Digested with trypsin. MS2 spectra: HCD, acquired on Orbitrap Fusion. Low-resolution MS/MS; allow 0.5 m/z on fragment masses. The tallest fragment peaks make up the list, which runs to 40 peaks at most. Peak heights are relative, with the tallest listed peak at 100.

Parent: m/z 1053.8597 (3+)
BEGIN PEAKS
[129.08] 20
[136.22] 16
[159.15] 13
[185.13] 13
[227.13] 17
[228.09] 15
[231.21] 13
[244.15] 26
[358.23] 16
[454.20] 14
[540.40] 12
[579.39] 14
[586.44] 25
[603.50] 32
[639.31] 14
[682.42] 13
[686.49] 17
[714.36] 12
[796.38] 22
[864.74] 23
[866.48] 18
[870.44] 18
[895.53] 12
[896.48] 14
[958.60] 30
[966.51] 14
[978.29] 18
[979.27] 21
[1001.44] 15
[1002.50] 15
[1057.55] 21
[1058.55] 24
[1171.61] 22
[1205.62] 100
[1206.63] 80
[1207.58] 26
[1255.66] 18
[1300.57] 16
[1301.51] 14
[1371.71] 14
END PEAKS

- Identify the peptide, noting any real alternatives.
  ALEHQYQMGLEALNENLPEINIDLTYK
Estimated confidence: 0.99

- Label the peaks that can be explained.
  - y5, 639.31
- y7, 866.48
- y10, 1205.62
- y10++, 603.50
- b2, 185.13
- b5, 579.39
- b7, 870.44
- b8, 1001.44
- b9, 1058.55
- b10, 1171.61
- b10++, 586.44
- b11, 1300.57
- b12, 1371.71
- b12++, 686.49
- b15++, 864.74
- b17++, 978.29
- y1-H2O, 129.08
- a6, 714.36
- immonium Y, 136.22
- y10 iso1, 1206.63
- b11 iso1, 1301.51

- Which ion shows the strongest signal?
  For m/z 1205.62, the assignment is y10: the last 10 residues (PEINIDLTYK), charge 1+.

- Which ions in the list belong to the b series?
  b2, b5, b7, b8, b9, b10, b11, b12, b15 and b17.